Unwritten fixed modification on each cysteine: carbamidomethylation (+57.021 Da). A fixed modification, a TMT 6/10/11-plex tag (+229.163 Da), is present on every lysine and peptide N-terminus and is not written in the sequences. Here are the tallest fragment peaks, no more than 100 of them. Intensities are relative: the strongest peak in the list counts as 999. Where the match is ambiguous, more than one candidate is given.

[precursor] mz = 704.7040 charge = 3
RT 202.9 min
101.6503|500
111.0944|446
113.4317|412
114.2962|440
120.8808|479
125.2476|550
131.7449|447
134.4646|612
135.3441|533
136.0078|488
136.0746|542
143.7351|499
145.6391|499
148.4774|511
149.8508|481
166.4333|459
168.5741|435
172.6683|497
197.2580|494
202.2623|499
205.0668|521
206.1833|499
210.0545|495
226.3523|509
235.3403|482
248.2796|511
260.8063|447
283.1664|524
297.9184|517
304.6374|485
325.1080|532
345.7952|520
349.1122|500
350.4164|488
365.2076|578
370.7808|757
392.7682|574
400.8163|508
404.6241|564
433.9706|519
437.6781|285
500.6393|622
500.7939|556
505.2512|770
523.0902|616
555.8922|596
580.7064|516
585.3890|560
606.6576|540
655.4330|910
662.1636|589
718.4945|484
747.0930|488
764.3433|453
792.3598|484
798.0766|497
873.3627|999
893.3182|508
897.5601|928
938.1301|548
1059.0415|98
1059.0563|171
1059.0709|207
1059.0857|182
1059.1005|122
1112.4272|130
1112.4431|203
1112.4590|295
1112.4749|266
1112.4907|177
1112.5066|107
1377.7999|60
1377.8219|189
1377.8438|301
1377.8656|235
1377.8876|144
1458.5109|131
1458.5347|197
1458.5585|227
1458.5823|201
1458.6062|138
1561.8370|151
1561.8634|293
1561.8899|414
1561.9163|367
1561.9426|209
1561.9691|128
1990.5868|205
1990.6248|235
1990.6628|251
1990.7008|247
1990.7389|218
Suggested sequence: AGLLALEFYSPDTGSWR - about even, 60%
Fragment matches:
mz,ion
136.07,imm Y
505.25,y(4)
655.43,b(5)
897.56,b(7)

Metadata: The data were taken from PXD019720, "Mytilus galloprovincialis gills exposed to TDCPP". Material from Mytilus galloprovincialis was analysed. The sample: run type: fraction series; material: gills; mixed conditions: control, solvent control (acetone) and TDCPP 10 µg/L at 7 and 28 days; extract: high pH reversed-phase peptide fraction; fraction: fraction 7. Protease used: trypsin. Data were collected on LTQ Orbitrap Elite.